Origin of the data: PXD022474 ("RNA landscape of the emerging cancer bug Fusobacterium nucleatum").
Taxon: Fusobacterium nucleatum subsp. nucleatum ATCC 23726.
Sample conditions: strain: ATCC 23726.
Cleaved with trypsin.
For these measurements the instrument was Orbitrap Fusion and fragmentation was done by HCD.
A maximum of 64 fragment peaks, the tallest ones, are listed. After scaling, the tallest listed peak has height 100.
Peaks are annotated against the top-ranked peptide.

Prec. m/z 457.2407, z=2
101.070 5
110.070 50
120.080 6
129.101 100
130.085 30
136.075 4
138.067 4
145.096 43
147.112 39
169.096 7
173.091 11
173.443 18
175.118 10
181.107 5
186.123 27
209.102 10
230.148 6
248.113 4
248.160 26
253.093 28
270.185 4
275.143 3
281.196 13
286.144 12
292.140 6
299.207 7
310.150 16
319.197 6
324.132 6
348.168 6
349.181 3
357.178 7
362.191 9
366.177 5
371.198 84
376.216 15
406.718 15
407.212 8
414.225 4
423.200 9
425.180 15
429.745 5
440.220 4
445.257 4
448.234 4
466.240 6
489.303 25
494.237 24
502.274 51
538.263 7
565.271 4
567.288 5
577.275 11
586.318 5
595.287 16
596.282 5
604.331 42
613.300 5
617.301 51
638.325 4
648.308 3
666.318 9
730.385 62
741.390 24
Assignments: 147.112 y1; 248.160 y2; 319.197 y3; 376.216 y4; 489.303 y5; 604.331 y6; 741.390 y7; 371.198 y7++; 406.718 y8++; 173.091 b2; 310.150 b3; 425.180 b4; 538.263 b5; 595.287 b6; 666.318 b7; 129.101 y1-H2O; 130.085 y1-NH3; 230.148 y2-H2O; 586.318 y6-H2O; 362.191 y7-H2O++; 292.140 b3-H2O; 577.275 b6-H2O; 648.308 b7-H2O; 145.096 a2; 567.288 a6; 638.325 a7; 448.234 precursor-H2O++; 181.107 int. AH-CO; 209.102 int. AH; 253.093 int. HD; 324.132 int. AHD; 357.178 int. DLGA; 366.177 int. HDL; 423.200 int. HDLG; 110.070 imm. H
Proposed sequence: TAHDLGATK [99%]
Chemical formula: C38H64N12O14
Precursor error: +0.4 ppm
Intensity explained: 65%
Bond coverage: 8 of 8
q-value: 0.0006
Neutral mass: 912.467 Da